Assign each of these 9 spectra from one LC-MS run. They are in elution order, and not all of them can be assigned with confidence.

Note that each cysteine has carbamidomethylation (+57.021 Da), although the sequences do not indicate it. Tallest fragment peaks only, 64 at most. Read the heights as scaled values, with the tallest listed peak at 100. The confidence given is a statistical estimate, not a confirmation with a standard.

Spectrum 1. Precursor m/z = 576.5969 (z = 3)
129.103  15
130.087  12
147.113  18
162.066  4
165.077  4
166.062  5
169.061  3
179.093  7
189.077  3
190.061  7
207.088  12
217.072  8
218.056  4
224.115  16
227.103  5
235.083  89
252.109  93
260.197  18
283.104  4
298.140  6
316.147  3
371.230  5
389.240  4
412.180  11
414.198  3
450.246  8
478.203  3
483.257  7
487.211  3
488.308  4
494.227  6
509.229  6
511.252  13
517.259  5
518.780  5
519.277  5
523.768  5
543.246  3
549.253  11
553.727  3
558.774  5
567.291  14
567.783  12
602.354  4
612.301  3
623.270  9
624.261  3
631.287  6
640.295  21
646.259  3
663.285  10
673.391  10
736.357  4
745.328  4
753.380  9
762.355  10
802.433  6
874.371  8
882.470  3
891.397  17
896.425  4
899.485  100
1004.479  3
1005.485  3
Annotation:
m/z 129.103: y(1)-H2O
m/z 130.087: y(1)-NH3
m/z 147.113: y(1)
m/z 169.061: b(2)-H2O
m/z 283.104: b(3)-H2O
m/z 316.147: y(5)²⁺
m/z 494.227: y(4)
m/z 517.259: y(9)-CH4SO²⁺
m/z 549.253: y(9)²⁺
m/z 567.291: y(5)-CH4SO
m/z 631.287: y(5)
Proposed peptide: EGNDTLHDTIHEM[+15.9949]AK with an M+1 precursor (prob. 75%)
Measured neutral mass: 1726.769 Da (M+1 peak)

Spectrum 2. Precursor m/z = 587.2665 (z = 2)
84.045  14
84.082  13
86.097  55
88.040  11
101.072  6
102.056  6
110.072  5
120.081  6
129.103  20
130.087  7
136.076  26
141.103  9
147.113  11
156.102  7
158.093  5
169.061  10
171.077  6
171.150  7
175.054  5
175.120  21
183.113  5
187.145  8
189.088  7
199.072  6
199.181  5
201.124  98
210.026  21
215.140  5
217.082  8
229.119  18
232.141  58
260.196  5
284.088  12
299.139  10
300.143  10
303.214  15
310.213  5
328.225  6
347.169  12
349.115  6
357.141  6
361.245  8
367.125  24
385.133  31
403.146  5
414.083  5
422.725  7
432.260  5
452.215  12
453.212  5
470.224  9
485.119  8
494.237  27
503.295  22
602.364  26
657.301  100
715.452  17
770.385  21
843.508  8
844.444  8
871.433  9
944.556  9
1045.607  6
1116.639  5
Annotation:
m/z 84.045: immonium E-H2O
m/z 86.097: immonium L/I
m/z 88.040: immonium D
m/z 102.056: a(1)
m/z 120.081: immonium F
m/z 136.076: immonium Y
m/z 158.093: y(1)-NH3
m/z 169.061: b(2)-H2O
m/z 175.120: y(1)
m/z 187.145: internal TI-CO
m/z 189.088: internal DT-CO
m/z 199.072: internal DT-H2O
m/z 215.140: internal TI
m/z 217.082: internal DT
m/z 232.141: y(2)
m/z 284.088: b(3)-H2O
m/z 347.169: y(3)
m/z 385.133: b(4)-H2O
m/z 403.146: b(4)
m/z 494.237: y(4)
m/z 657.301: y(5)
m/z 770.385: y(6)
m/z 871.433: y(7)
Proposed peptide: EGDTIYFDGR with an M+1 precursor (prob. 99%)
Backbone bonds with an ion: 7 of 9
Protein match: Transcriptional regulator (PBR_2325, D8DU54)
Measured neutral mass: 1172.518 Da (M+1 peak)
Order not shown by the fragments: E1-D3

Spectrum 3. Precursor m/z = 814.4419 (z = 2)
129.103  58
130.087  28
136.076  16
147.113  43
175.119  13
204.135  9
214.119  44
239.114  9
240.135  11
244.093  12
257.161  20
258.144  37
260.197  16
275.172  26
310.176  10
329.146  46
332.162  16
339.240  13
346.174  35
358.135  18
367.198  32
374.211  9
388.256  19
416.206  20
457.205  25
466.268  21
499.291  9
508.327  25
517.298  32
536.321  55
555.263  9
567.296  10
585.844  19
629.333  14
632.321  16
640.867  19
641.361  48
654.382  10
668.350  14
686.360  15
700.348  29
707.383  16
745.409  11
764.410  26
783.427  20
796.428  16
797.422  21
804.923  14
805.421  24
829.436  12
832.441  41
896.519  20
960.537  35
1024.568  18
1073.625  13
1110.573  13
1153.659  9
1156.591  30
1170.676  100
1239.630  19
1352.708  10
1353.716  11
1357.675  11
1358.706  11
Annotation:
m/z 129.103: y(1)-H2O
m/z 130.087: y(1)-NH3
m/z 147.113: y(1)
m/z 214.119: b(2)
m/z 244.093: internal DQ
m/z 257.161: y(2)-H2O
m/z 258.144: y(2)-NH3
m/z 275.172: y(2)
m/z 329.146: b(3)
m/z 339.240: internal PIK
m/z 358.135: internal NDQ
m/z 388.256: y(3)
m/z 457.205: b(4)
m/z 499.291: y(4)-H2O
m/z 517.298: y(4)
m/z 585.844: y(10)²⁺
m/z 632.321: y(5)
m/z 640.867: y(11)-H2O²⁺
m/z 641.361: y(11)-NH3²⁺
m/z 654.382: internal PIKSID
m/z 668.350: b(12)-NH3²⁺
m/z 707.383: y(12)²⁺
m/z 745.409: y(6)
m/z 764.410: y(13)²⁺
m/z 805.421: parent-NH3²⁺
m/z 832.441: y(7)
m/z 960.537: y(8)
m/z 1073.625: y(9)
m/z 1110.573: b(10)
m/z 1170.676: y(10)
m/z 1239.630: b(11)
m/z 1352.708: b(12)
m/z 1353.716: b(12) isotope
Proposed peptide: VNDQPIKSIDELQK with an M+1 precursor (prob. 99%)
Backbone bonds with an ion: 13 of 13
Protein match: Probable periplasmic serine endoprotease DegP-like (htrA, D8DWJ3)
Measured neutral mass: 1626.869 Da (M+1 peak)
Order not shown by the fragments: none

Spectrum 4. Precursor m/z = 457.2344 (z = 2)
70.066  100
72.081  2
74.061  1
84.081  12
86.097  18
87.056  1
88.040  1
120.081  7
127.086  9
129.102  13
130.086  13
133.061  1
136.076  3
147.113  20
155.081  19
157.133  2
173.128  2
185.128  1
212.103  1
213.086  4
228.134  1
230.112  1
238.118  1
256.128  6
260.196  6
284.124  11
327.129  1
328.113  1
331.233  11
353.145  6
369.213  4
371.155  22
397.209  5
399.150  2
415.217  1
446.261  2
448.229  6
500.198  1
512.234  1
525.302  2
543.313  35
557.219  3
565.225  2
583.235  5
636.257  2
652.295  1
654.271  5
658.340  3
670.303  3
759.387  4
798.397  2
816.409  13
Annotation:
m/z 70.066: immonium P
m/z 74.061: immonium T
m/z 84.081: immonium K-NH3
m/z 86.097: immonium L/I
m/z 88.040: immonium D
m/z 127.086: a(2)
m/z 129.102: y(1)-H2O
m/z 130.086: y(1)-NH3
m/z 147.113: y(1)
m/z 155.081: b(2)
m/z 157.133: internal AL-CO
m/z 185.128: internal AL
m/z 213.086: internal DP
m/z 228.134: a(3)
m/z 238.118: b(3)-H2O
m/z 256.128: b(3)
m/z 260.196: y(2)
m/z 284.124: internal PDA
m/z 328.113: internal DPD
m/z 331.233: y(3)
m/z 353.145: b(4)-H2O
m/z 371.155: b(4)
m/z 397.209: internal PDAL
m/z 399.150: internal DPDA
m/z 446.261: y(4)
m/z 448.229: parent-H2O²⁺
m/z 525.302: y(5)-H2O
m/z 543.313: y(5)
m/z 565.225: b(6)-H2O
m/z 583.235: b(6)
m/z 636.257: b(7)-H2O
m/z 654.271: b(7)
m/z 658.340: y(6)
m/z 759.387: y(7)
m/z 798.397: y(8)-H2O
m/z 816.409: y(8)
Proposed peptide: PGTDPDALK (prob. 99%)
Backbone bonds with an ion: 8 of 8
Protein match: Peptidase family M49 (PBR_0117, D8DXT4)
Measured neutral mass: 912.454 Da
Order not shown by the fragments: none

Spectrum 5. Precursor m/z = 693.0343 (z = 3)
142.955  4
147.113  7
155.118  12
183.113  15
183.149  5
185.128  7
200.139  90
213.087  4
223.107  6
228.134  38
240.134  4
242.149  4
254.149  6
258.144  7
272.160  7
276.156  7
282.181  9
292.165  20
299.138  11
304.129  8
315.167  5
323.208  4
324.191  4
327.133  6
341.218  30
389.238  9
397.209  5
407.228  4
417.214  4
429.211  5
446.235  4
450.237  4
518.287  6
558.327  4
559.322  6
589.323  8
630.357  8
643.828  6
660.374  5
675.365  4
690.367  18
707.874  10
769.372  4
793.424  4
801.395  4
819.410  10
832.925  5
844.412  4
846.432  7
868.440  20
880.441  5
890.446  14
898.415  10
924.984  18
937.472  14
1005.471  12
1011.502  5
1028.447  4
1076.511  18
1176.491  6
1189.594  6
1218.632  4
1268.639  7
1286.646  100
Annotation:
m/z 147.113: y(1)
m/z 185.128: internal IA
m/z 200.139: a(2)
m/z 228.134: b(2)
m/z 254.149: internal IAS-H2O
m/z 258.144: y(2)-H2O
m/z 272.160: internal IAS
m/z 276.156: y(2)
m/z 282.181: internal PIA
m/z 292.165: internal YK
m/z 323.208: b(3)-H2O
m/z 324.191: b(3)-NH3
m/z 341.218: b(3)
m/z 389.238: y(3)
m/z 397.209: internal PIAD
m/z 450.237: internal ASYK
m/z 518.287: y(4)
m/z 589.323: y(5)
m/z 643.828: y(12)²⁺
m/z 690.367: y(6)
m/z 707.874: y(13)²⁺
m/z 801.395: y(7)-H2O
m/z 819.410: y(7)
m/z 832.925: y(15)²⁺
m/z 868.440: y(16)²⁺
m/z 890.446: y(8)
m/z 924.984: y(17)²⁺
m/z 1005.471: y(9)
m/z 1076.511: y(10)
m/z 1189.594: y(11)
m/z 1268.639: y(12)-H2O
m/z 1286.646: y(12)
Proposed peptide: NLIASYKPIADAETAEIEK with an M+1 precursor (prob. 99%)
Backbone bonds with an ion: 16 of 18
Protein match: Peptidyl-dipeptidase Dcp (dcp, D8DSV3)
Measured neutral mass: 2076.081 Da (M+1 peak)
Order not shown by the fragments: N1-L2, S5-Y6

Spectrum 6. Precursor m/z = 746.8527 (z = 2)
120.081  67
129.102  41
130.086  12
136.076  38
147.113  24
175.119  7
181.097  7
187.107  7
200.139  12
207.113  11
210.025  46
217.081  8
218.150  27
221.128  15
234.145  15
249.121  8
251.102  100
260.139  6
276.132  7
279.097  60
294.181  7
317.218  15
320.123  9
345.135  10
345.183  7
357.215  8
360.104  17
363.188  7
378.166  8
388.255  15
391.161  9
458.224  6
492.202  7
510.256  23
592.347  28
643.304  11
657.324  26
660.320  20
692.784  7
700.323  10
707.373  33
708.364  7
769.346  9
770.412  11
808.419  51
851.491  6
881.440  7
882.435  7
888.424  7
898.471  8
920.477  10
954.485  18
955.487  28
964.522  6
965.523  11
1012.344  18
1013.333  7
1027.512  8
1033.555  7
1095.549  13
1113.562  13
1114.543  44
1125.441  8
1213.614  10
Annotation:
m/z 120.081: immonium F
m/z 129.102: y(1)-H2O
m/z 130.086: y(1)-NH3
m/z 136.076: immonium Y
m/z 147.113: y(1)
m/z 187.107: internal VS
m/z 217.081: internal SE
m/z 234.145: y(2)
m/z 251.102: a(2)
m/z 279.097: b(2)
m/z 363.188: y(3)
m/z 378.166: b(3)
m/z 458.224: internal SEQI
m/z 510.256: y(4)
m/z 657.324: y(5)
m/z 770.412: y(6)
m/z 881.440: y(7)-NH3
m/z 882.435: y(7)-NH3 isotope
m/z 898.471: y(7)
m/z 1027.512: y(8)
m/z 1114.543: y(9)
m/z 1213.614: y(10)
Proposed peptide: DYVSEQIFFESK with an M+1 precursor (prob. 99%)
Backbone bonds with an ion: 10 of 11
Protein match: prolyl oligopeptidase (pep, D8DUI0)
Measured neutral mass: 1491.691 Da (M+1 peak)
Order not shown by the fragments: D1-Y2

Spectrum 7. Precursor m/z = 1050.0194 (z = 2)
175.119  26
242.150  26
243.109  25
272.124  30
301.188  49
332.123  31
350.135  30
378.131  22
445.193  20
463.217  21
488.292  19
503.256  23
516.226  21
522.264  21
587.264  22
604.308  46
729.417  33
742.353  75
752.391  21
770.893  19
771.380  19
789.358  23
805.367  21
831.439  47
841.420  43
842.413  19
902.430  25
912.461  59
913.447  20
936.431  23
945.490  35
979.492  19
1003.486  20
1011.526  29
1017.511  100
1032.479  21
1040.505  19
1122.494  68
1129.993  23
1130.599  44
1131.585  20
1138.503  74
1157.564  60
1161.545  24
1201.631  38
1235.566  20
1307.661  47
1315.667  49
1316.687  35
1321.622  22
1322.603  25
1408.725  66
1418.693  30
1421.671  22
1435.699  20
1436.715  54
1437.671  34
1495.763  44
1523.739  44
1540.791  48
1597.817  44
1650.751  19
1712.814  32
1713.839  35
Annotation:
m/z 332.123: b(3)-H2O
m/z 350.135: b(3)
m/z 463.217: b(4)
m/z 522.264: y(4)
m/z 742.353: y(6)
m/z 841.420: y(7)
m/z 912.461: y(8)
m/z 1011.526: y(9)
m/z 1408.725: y(13)
m/z 1523.739: y(14)
Proposed peptide: FSDLLS[+27.9949]PTAQVAVGYNFNK (prob. 40%); alternatively FSDLLSPT[+27.9949]AQVAVGYNFNK (prob. 35%)
Measured neutral mass: 2098.024 Da

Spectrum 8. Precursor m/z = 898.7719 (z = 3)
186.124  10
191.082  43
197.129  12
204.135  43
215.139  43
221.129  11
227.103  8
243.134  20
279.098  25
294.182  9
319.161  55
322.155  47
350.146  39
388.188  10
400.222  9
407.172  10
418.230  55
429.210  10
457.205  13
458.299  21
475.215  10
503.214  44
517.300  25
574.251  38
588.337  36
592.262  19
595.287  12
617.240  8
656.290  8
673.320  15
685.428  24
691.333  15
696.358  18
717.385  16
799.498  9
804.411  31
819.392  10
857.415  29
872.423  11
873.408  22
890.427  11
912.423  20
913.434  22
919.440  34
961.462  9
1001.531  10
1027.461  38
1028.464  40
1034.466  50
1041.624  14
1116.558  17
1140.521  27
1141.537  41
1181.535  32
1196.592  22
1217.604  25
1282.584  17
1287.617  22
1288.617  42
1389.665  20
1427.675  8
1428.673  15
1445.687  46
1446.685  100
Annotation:
m/z 457.205: b(5)-H2O
m/z 475.215: b(5)
m/z 685.428: y(6)
m/z 1001.531: y(9)
m/z 1116.558: y(10)
m/z 1217.604: y(11)
Proposed peptide: GTTSQPSM[+15.9949]TDLLDITDDSNPLNITK with an M+1 precursor (prob. 85%)
Backbone bonds with an ion: 5 of 24
Protein match: Outer membrane protein beta-barrel domain-containing protein (PBR_1803, D8DUQ2)
Measured neutral mass: 2693.294 Da (M+1 peak)
Order not shown by the fragments: G1-Q5, P6-I14, D17-N19, P20-K25

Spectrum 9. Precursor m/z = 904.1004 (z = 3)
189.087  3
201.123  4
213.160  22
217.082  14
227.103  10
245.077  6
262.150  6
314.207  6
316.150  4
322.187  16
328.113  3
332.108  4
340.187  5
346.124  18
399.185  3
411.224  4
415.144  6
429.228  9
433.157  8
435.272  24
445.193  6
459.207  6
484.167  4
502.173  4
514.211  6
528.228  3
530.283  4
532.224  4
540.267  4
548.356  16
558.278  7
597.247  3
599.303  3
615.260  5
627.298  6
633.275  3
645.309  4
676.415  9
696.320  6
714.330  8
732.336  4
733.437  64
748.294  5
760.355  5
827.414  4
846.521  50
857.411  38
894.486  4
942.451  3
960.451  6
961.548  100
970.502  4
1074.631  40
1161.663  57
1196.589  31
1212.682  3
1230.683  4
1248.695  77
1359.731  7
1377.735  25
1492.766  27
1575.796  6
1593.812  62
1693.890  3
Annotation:
m/z 262.150: y(2)
m/z 760.355: y(7)
m/z 857.411: y(8)
m/z 970.502: y(9)
m/z 1196.589: y(11)
Proposed peptide: TAEVSADGFTSWM[+15.9949]LPELPPNATDSR with an M+2 precursor (prob. 40%); alternatively TAEVSADGFTSW[+15.9949]MLPELPPNATDSR with an M+2 precursor (prob. 5%)
Measured neutral mass: 2709.279 Da (M+2 peak)

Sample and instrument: The sample comes from Segatella baroniae B14. Sample conditions: strain: B14; material: cells; medium: M2-B. The proteins were cleaved with trypsin. Fragmentation by HCD; spectra measured on Q Exactive HF.